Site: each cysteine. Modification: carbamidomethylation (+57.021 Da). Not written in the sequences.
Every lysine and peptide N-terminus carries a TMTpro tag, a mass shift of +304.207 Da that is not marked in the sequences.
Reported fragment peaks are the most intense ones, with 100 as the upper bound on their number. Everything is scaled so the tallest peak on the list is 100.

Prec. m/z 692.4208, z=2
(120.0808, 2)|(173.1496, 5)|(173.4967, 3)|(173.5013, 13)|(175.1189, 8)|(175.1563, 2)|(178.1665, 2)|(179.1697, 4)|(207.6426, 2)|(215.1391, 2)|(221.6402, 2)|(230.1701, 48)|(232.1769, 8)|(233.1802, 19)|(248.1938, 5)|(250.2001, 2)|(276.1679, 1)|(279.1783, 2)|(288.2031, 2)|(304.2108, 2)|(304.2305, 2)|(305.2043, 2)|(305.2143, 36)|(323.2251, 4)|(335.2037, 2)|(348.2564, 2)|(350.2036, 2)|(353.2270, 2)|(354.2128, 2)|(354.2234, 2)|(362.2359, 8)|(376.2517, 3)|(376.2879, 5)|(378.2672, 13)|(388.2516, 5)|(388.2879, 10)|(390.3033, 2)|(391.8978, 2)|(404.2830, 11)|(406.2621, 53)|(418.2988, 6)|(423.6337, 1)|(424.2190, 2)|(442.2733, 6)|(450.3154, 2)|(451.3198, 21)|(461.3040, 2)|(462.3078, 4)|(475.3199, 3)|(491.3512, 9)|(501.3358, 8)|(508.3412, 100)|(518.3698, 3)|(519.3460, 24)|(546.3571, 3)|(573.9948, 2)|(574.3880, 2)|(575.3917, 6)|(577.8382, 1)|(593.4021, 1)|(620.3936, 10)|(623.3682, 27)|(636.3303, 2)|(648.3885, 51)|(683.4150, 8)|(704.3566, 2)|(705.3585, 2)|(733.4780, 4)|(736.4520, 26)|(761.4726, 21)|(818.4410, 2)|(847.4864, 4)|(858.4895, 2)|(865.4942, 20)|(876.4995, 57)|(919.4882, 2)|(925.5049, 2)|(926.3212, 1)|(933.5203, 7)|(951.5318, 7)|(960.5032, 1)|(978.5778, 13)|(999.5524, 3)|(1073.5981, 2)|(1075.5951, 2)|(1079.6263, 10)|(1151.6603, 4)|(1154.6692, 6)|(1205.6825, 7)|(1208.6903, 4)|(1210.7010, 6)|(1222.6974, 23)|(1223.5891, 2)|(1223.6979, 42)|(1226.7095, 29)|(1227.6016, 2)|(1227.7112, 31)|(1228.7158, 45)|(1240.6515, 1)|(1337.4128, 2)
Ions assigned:
305.21,tag ion
378.27,a1
406.26,b1
451.32,y1
491.35,a2
501.34,b2-H2O
508.34,y2
519.35,b2
620.39,a3
623.37,y3
648.39,b3
683.42,prec-H2O++
733.48,a4
736.45,y4
761.47,b4
847.49,y5-H2O
858.49,b5-H2O
865.49,y5
876.50,b5
933.52,b6
978.58,y6
Top candidate: TIELDGK (confidence 90%); or TLEIDGK (confidence 5%)
I/L variants: identical fragment masses.
Precursor mass error: +0.3 ppm | Intensity explained: 51% | Bonds covered: 6 of 6 | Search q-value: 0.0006 | Order not fixed by the main ion series: none

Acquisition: The sample was obtained from Rattus norvegicus. Enzyme used for proteolysis: trypsin. Instrument and fragmentation method: Orbitrap Fusion, HCD.